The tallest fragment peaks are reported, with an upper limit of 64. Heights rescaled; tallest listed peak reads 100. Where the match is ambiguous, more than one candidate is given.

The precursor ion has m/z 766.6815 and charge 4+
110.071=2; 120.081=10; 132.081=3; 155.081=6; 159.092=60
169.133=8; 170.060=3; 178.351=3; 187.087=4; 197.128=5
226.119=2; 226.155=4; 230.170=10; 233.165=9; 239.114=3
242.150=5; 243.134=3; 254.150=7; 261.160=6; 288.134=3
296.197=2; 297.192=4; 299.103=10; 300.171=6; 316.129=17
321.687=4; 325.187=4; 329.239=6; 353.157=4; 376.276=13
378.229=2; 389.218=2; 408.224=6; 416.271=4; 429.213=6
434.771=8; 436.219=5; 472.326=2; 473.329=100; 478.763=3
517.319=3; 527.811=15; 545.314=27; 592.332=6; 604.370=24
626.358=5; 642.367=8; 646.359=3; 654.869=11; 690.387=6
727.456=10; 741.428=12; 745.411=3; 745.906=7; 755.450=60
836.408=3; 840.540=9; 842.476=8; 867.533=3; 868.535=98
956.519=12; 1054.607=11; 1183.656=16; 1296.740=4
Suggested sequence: [+229.1629]-VSEPLLWELFLQAGPVVNTHMPK[+229.1629]
Match probability: 99%
Molecular formula: C138[13C]8H229N31[15N]2O36S
Precursor mass error: -2.1 ppm
Intensity explained: 88%
Bonds covered: 18 of 22
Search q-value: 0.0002
Measured neutral mass: 3062.697 Da
Order taken from the database: F10-Q12, P15-V17
Fragment assignments: [(110.071, "immonium H"), (120.081, "immonium F"), (155.081, "internal GP"), (159.092, "immonium W"), (169.133, "internal PV-CO"), (197.128, "internal PV"), (226.119, "internal AGP"), (230.170, "whole tag"), (233.165, "internal LF-CO"), (239.114, "internal TH"), (242.150, "internal LQ"), (243.134, "internal EL"), (254.150, "internal GPV"), (261.160, "internal LF"), (288.134, "internal WE-CO"), (296.197, "internal PVV"), (300.171, "internal LW"), (316.129, "internal WE"), (325.187, "internal AGPV"), (329.239, "b1+"), (353.157, "internal NTH"), (376.276, "y1+"), (389.218, "internal FLQ"), (416.271, "b2+"), (429.213, "internal LWE"), (473.329, "y2+"), (478.763, "y6++"), (517.319, "a3+"), (545.314, "b3+"), (604.370, "y3+"), (626.358, "y9++"), (642.367, "b4+"), (646.359, "y10-NH3++"), (654.869, "y10++"), (690.387, "y11++"), (727.456, "a5+"), (741.428, "y4+"), (745.411, "y12-H2O++"), (745.906, "y12-NH3++"), (755.450, "b5+"), (840.540, "a6+"), (842.476, "y5+"), (868.535, "b6+"), (956.519, "y6+"), (1054.607, "b7+"), (1183.656, "b8+"), (1296.740, "b9+")]

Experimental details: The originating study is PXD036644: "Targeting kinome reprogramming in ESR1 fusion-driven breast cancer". The study covers Homo sapiens and Mus musculus. Experimental condition: material: patient-derived xenograft tumor; clinical group: ER-positive breast cancer; fraction: 05. Proteins were cut into peptides with trypsin. Setup: LTQ Orbitrap, HCD.